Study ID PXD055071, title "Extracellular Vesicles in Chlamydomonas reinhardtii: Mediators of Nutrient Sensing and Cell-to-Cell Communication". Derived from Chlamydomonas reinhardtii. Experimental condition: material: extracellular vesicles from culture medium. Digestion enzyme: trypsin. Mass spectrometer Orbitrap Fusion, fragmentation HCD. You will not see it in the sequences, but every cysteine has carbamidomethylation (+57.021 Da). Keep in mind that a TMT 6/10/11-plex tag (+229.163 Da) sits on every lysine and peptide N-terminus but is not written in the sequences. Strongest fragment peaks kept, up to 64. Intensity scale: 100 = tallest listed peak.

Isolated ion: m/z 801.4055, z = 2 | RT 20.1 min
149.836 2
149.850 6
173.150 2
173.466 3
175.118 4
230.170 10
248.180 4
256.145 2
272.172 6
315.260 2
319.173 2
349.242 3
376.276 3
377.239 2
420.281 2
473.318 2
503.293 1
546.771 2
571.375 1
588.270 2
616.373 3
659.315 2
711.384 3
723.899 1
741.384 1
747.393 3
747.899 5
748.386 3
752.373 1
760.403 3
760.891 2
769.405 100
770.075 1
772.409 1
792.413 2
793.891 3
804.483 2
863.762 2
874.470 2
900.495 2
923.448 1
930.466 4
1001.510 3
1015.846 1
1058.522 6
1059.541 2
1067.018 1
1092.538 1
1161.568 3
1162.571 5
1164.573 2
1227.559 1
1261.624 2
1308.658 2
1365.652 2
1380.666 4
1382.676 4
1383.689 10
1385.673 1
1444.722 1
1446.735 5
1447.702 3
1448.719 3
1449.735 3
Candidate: FCTGGM[+15.9949]SLGAISR, 0.90
Modifications: oxidation on M6
Elemental formula: C64[13C]4H113N18[15N]O21S2
Theoretical neutral mass: 1600.7904 Da
Precursor mass error: +3.7 ppm
Matched intensity: 49%
Cleavages seen: 6 of 12
Source protein: glutamate synthase (ferredoxin) (CHLRE_12g514050v5, A0A2K3D3L7)
Position in protein: 977-989
Protein's organism: Chlamydomonas reinhardtii
Residues the ladder does not order: C2-G5, M6-S7, G9-A10, I11-S12
Marked peaks: 175.12: y1 | 230.17: cleaved tag | 349.24: a1 | 377.24: b1 | 503.29: y5 | 616.37: y6 | 752.37: b5 | 769.41: precursor-64^2 | 1092.54: b9-64 | 1161.57: y12-64 | 1162.57: y12-64 iso1 | 1227.56: b10